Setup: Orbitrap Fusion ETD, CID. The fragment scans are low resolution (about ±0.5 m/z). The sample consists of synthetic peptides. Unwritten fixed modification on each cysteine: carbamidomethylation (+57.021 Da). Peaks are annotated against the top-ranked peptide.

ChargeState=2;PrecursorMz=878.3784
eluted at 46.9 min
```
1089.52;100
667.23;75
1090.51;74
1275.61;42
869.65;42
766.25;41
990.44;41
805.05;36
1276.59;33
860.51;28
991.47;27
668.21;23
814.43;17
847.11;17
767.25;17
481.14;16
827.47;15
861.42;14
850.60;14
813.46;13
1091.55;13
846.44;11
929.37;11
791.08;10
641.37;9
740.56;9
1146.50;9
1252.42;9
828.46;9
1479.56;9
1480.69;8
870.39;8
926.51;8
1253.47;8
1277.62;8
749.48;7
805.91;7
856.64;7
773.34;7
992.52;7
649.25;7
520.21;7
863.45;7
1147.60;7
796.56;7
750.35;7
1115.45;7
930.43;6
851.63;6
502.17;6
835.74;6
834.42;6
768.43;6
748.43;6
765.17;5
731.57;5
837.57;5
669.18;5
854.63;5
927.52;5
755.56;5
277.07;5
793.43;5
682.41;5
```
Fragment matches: 277.07 = y2+ | 481.14 = y4+ | 667.23 = y6+ | 766.25 = y7+ | 929.37 = y8+ | 1115.45 = y9+ | 1252.42 = y10+ | 641.37 = b5+ | 827.47 = b6+ | 990.44 = b7+ | 1089.52 = b8+ | 1146.50 = b9+ | 1275.61 = b10+ | 1479.56 = b12+ | 740.56 = b12++ | 805.05 = b13++ | 649.25 = y6-H2O+ | 869.65 = prec-H2O++ | 668.21 = y6+ iso1 | 767.25 = y7+ iso1 | 828.46 = b6+ iso1 | 930.43 = y8+ iso1 | 991.47 = b7+ iso1 | 1090.51 = b8+ iso1 | 1147.60 = b9+ iso1 | 1253.47 = y10+ iso1 | 1276.59 = b10+ iso1 | 1480.69 = b12+ iso1
Top hit: WAFVHWYVGEGM[Oxidation]EE (prob. 0.99)
Theoretical neutral mass: 1754.7399 Da
Mass error: +1.3 ppm
Matched intensity: 70%
Bonds covered: 9 of 13
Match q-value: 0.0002
Precursor neutral mass: 1754.742 Da
Termini: one end was not made by the enzyme